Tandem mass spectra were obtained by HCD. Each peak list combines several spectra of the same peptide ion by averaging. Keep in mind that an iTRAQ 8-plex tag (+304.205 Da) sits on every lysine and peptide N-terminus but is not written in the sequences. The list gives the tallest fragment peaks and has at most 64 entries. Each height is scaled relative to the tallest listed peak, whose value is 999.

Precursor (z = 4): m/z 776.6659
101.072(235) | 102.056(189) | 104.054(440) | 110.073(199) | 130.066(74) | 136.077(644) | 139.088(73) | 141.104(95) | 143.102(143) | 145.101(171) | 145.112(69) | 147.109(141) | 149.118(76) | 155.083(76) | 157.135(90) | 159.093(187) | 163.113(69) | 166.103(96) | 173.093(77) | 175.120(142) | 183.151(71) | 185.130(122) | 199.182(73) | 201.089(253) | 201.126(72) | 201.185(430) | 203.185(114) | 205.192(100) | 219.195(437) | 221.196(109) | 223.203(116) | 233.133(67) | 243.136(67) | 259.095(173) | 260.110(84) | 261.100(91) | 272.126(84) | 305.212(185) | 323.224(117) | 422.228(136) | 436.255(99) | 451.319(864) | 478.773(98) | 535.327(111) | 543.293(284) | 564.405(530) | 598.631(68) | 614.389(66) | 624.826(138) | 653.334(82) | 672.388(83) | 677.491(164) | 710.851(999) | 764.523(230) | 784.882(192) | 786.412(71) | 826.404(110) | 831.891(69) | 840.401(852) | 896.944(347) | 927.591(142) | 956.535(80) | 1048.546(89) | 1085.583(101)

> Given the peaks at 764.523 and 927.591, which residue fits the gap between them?
A difference of 163.068 is observed; it matches tyrosine (Y), residue mass 163.063.

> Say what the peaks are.
  451.319 y1
  564.405 y2
  677.491 y3
  764.523 y4
  927.591 y5
  436.255 b1
  535.327 b2
  672.388 b3
  422.228 b5(2+)
  956.535 b6
  478.773 b6(2+)
  1085.583 b7
  543.293 b7(2+)
  624.826 b8(2+)
  653.334 b9(2+)
  710.851 b10(2+)
  840.401 b12(2+)
  896.944 b13(2+)
  831.891 b12-NH3(2+)
  157.135 IA-CO internal
  173.093 AE-CO internal
  185.130 IA internal
  201.089 AE internal
  201.126 SL internal
  243.136 IE internal
  260.110 MQ internal
  272.126 AEA internal
  101.072 imm. Q
  102.056 imm. E
  104.054 imm. M
  110.073 imm. H
  136.077 imm. Y
  305.212 intact tag

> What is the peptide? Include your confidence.
* MVHNGIEYGDMQLIAEAYSLLK (99%)